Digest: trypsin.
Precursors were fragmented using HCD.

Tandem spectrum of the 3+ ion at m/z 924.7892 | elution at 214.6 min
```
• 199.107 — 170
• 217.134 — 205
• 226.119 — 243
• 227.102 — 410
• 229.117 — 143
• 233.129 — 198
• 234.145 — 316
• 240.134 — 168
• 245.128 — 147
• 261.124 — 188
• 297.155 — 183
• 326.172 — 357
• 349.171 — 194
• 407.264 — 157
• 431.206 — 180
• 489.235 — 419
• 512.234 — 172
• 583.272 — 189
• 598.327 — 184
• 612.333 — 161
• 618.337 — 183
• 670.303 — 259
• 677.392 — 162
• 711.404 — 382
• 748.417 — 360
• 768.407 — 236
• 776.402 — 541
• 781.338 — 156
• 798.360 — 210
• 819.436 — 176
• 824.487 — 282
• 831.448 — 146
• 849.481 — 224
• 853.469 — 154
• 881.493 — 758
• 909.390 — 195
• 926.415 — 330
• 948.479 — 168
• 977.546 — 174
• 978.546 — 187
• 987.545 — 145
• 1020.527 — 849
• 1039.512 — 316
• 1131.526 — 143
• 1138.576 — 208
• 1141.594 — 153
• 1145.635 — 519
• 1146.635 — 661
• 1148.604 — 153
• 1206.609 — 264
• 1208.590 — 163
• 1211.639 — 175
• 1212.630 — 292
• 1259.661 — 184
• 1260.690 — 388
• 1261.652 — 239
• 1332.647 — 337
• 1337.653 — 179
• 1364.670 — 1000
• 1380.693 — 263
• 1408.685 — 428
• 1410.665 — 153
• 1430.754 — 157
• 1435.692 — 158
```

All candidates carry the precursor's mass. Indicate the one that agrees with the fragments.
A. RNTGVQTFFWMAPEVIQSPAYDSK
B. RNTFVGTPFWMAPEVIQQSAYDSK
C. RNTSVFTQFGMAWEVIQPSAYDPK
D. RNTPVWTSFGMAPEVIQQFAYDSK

Answer: B, RNTFVGTPFWMAPEVIQQSAYDSK.

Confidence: 0.99
Explained peaks: 234.145 is y2, 326.172 is internal PEV, 349.171 is y3, 431.206 is internal PFW, 512.234 is y4, 583.272 is y5, 618.337 is b5, 670.303 is y6, 776.402 is b7, 781.338 is y7-17, 798.360 is y7, 909.390 is y8-17, 926.415 is y8, 1020.527 is b9, 1039.512 is y9, 1138.576 is y10, 1206.609 is b10, 1337.653 is b11, 1364.670 is y12, 1380.693 is a12, 1408.685 is b12, 1435.692 is y13